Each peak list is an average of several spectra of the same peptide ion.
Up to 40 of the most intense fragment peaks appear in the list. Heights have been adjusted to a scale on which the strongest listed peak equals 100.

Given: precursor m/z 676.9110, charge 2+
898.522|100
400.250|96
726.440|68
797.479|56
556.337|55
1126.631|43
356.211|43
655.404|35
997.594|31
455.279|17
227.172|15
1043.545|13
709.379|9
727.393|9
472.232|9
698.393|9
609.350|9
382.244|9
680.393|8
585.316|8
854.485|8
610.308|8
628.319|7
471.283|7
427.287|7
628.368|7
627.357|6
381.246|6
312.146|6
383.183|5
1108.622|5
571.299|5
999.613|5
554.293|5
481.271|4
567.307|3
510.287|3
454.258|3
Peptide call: LIEVTAAVGVPGVK 0.99
Cleavages seen: 7 of 13
Marked peaks: 400.250: y4, 655.404: y7, 726.440: y8, 898.522: y10, 997.594: y11, 1126.631: y12, 227.172: b2, 356.211: b3, 455.279: b4, 627.357: b6, 698.393: b7, 854.485: b9, 382.244: y4-H2O, 1108.622: y12-H2O, 609.350: b6-H2O, 680.393: b7-H2O, 427.287: a4

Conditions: Taxonomy: Zea mays. Spectra were acquired by CID fragmentation.